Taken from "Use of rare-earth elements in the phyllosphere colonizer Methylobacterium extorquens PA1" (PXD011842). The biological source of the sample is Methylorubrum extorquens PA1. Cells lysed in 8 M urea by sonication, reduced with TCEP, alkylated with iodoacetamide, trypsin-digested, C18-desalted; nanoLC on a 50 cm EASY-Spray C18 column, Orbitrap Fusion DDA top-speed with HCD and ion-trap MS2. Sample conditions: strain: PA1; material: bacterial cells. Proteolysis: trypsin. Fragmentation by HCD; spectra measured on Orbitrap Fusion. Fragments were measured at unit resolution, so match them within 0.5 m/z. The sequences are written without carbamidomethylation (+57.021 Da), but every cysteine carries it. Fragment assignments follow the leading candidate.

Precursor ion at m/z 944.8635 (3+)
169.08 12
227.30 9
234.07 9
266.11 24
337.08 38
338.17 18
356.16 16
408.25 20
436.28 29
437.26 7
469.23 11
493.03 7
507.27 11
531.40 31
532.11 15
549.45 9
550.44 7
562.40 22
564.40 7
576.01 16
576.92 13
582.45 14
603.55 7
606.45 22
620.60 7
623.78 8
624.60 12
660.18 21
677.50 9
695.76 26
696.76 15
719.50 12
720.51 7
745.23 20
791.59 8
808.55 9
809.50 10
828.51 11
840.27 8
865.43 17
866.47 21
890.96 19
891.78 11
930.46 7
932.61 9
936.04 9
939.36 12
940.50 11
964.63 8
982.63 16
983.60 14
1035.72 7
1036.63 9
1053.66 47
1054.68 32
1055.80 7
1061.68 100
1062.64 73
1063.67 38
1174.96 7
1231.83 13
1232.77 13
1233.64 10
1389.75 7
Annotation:
234.07  y2
562.40  y6
865.43  y9
1061.68  y11
531.40  y11^2
1231.83  y13
890.96  y19^2
227.30  b2
356.16  b3
469.23  b4
582.45  b5
982.63  b9
1053.66  b10
576.01  b11^2
624.60  b12^2
1389.75  b14
695.76  b14^2
745.23  b15^2
791.59  y8-NH3
564.40  b5-H2O
1035.72  b10-H2O
808.55  y8 or b7-H2O
964.63  y10 or b9-H2O
1054.68  b10 13C
1062.64  y11 13C
Assignment: LLELLDEGVAPPAAVIGIPVGFVGAAESK
Confidence: near certain, 99%
Error: +0.1 ppm
Share of listed intensity explained: 51%
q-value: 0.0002
Neutral mass: 2831.569 Da
Stretches of unproven order: D6-V9, G17-I18, P19-V20, G21-V23, G24-E27, S28-K29